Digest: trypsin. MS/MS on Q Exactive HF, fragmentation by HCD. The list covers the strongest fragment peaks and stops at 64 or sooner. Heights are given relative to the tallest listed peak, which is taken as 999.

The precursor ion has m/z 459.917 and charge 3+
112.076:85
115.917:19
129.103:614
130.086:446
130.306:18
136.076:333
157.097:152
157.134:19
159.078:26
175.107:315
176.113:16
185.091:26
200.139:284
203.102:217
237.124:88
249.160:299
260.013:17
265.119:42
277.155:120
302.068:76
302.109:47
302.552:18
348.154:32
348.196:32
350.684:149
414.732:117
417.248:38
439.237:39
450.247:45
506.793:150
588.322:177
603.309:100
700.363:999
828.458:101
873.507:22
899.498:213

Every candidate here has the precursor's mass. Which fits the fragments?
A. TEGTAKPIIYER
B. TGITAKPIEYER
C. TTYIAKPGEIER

(C)
Matched b and y ions per candidate: 0 for A, 1 for B and 11 for C.

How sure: 0.99
Peak assignments: Y immonium = 136.08, a2 = 175.11, b2-H2O = 185.09, int. AK = 200.14, b2 = 203.10, int. TY-CO = 237.12, int. YI-CO = 249.16, int. TY = 265.12, int. YI = 277.16, b3-H2O = 348.15, y6++ = 350.68, y7++ = 414.73, y3 = 417.25, y8++ = 450.25, y9++ = 506.79, y10++ = 588.32, y5 = 603.31, y6 = 700.36, y7 = 828.46, y8 = 899.50